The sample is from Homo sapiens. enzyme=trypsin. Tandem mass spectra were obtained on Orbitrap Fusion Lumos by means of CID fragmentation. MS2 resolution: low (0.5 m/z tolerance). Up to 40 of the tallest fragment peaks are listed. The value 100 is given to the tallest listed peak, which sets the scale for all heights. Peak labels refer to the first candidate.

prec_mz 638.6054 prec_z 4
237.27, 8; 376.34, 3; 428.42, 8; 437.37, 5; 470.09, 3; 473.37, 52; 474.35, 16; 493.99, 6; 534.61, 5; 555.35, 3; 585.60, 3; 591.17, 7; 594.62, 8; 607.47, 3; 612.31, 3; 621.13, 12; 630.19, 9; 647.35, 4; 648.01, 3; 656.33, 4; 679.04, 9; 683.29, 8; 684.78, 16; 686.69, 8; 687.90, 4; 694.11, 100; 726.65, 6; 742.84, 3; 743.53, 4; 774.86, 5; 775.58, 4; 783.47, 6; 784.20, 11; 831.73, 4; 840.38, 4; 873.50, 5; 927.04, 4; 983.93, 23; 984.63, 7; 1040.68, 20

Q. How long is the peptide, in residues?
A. Number of residues: 19.

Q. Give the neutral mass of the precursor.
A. Take the m/z, subtract 1.00728, multiply what remains by 4, and you get 2550.392 Da.

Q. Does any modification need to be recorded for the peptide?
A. Yes. Mods: a TMT 6/10/11-plex tag on the N-terminus, carbamidomethylation on C4 and a TMT 6/10/11-plex tag on K19.

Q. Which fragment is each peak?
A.
376.34 y1
473.37 y2
237.27 y2++
647.35 y9++
726.65 y11++
783.47 y12++
555.35 b3
873.50 b6
594.62 b9++
630.19 b10++
686.69 b11++
742.84 b12++
983.93 b16++
621.13 b10-H2O++
428.42 a2 or b6-H2O++
474.35 y2 iso1

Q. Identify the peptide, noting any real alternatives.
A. (tmt)-EPVC(cam)SALNSAILETHNLPK(tmt)
Est. probability: 0.99

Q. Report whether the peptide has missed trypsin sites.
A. No site was missed.